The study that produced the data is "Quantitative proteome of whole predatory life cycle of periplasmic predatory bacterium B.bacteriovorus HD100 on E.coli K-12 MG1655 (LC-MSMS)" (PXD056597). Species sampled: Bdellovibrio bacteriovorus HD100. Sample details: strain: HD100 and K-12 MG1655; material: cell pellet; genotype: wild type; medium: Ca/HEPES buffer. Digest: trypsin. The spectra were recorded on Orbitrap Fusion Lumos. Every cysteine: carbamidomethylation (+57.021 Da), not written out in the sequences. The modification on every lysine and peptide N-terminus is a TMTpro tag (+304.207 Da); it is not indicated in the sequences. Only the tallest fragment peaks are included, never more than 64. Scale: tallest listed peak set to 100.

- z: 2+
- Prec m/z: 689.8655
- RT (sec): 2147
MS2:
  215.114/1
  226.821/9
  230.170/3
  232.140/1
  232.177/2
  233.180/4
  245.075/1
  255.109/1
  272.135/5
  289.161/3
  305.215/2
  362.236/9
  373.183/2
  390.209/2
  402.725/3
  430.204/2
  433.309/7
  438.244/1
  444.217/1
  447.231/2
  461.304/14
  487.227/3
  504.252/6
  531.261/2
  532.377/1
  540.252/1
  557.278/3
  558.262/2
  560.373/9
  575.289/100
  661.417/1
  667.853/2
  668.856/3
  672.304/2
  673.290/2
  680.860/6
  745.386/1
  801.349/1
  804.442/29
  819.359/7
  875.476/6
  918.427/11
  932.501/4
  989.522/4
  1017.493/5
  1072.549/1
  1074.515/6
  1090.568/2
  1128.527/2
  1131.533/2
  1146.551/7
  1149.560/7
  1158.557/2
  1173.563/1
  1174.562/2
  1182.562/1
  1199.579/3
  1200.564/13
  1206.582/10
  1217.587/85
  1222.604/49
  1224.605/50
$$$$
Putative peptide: GVVEDAGGTGGR
Estimated confidence: secure, 99%
Modifications: only the fixed ones | Formula: C50[13C]7H96N16[15N]2O21 | Measured neutral mass: 1377.716 Da | Stretches of unproven order: E4-D5, G11-R12
Peak identities:
m/z 575.289: y7
m/z 804.442: b5
m/z 461.304: b2
m/z 918.427: y10
m/z 560.373: b3
m/z 362.236: b1
m/z 819.359: y9
m/z 433.309: a2
m/z 504.252: y6
m/z 680.860: p-H2O++
m/z 875.476: b6
m/z 1017.493: y11
m/z 272.135: y3-NH3
m/z 989.522: b8
m/z 932.501: b7
m/z 487.227: y6-NH3
m/z 557.278: y7-H2O
m/z 289.161: y3
m/z 373.183: y4-NH3
m/z 1090.568: b9
m/z 673.290: y8-NH3
m/z 390.209: y4
m/z 305.215: tag ion
m/z 558.262: y7-NH3
m/z 672.304: y8-H2O
m/z 447.231: y5
m/z 430.204: y5-NH3
m/z 232.140: y2
m/z 532.377: a3
m/z 215.114: y2-NH3
m/z 1072.549: b9-H2O
m/z 801.349: y9-H2O
m/z 245.075: int. ED